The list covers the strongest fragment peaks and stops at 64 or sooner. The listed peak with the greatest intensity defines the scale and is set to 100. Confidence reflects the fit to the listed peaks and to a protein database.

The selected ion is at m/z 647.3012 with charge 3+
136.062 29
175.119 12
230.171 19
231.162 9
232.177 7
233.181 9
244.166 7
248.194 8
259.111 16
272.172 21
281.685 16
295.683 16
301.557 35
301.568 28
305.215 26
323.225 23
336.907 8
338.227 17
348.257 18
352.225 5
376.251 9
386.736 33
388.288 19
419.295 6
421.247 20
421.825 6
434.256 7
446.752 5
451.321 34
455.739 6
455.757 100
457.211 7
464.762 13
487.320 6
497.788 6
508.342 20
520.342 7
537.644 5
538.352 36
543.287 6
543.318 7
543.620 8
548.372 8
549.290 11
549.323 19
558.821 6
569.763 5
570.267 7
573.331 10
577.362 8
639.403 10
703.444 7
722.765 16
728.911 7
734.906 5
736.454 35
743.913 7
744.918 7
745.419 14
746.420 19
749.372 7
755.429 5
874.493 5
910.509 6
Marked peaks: 451.32 is y1 +K[+304.2071], 538.35 is y2 +S, 639.40 is y3 +T, 736.45 is y4 +P, 231.16 is b1++ +[+304.2071]-R, 295.68 is b2++ +E, 703.44 is b3 +I, 352.23 is b3++, 520.34 is y2-H2O, 573.33 is b2-NH3, 386.74 is b4-H3PO4++, 305.22 is cleaved tag
Matches: {"[+304.2071]-REIS[+79.9663]S[+79.9663]S[+79.9663]PTSK[+304.2071]": 0.99}
Mods: a TMTpro tag on the N-terminus, phosphorylation on S4, phosphorylation on S5, phosphorylation on S6 and a TMTpro tag on K10
Monoisotopic mass: 1938.8751 Da
Error: +3.4 ppm
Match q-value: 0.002
Taxon: Mus musculus
Precursor neutral mass: 1938.882 Da
Residues the ladder does not order: none

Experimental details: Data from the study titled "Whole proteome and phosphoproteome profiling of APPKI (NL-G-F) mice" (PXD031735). The sample was prepared from Mus musculus. Sample details: material: brain. The peptides result from digestion with trypsin. Instrument: Q Exactive HF (fragmentation by HCD).